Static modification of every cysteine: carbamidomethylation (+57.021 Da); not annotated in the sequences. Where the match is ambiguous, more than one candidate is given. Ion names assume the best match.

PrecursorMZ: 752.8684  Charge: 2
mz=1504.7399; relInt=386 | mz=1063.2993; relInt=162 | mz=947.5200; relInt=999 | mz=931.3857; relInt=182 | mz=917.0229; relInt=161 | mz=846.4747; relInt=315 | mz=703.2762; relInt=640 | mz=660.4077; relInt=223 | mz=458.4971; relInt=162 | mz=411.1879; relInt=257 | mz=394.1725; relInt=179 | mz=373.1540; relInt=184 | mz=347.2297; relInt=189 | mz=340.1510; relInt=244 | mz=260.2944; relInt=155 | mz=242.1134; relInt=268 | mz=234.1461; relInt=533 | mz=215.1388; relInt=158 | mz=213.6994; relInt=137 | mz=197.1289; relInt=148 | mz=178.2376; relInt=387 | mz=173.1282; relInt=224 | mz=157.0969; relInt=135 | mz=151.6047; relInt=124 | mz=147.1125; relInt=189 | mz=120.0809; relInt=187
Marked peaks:
660.4077  y6
846.4747  y8 +GE
947.5200  y9 +T
340.1510  b3 +[Gln->pyro-Glu]-QDL
411.1879  b4 +A
1504.7399  precursor
Suggested sequence: [Gln->pyro-Glu]-QDLAM[Oxidation]TGELTLTGR
Confidence: 90%
Modifications: cyclisation to pyroglutamate on the N-terminus and oxidation on M5; Molecular formula: C62H105N17O24S; Bonds covered: 5 of 13; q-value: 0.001; Neutral mass: 1503.722 Da

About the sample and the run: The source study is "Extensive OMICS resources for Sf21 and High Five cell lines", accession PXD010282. The study's record names Spodoptera frugiperda and Trichoplusia ni. Sample details: strain: High Five; material: cells; extract: tryptic peptides, high pH reversed-phase prefractionated; method: MaxQuant Andromeda peak list, HCD FTMS. Digestion was done with trypsin. Peaks come from MaxQuant's processed lists, in which most multiply charged fragments are given as 1+.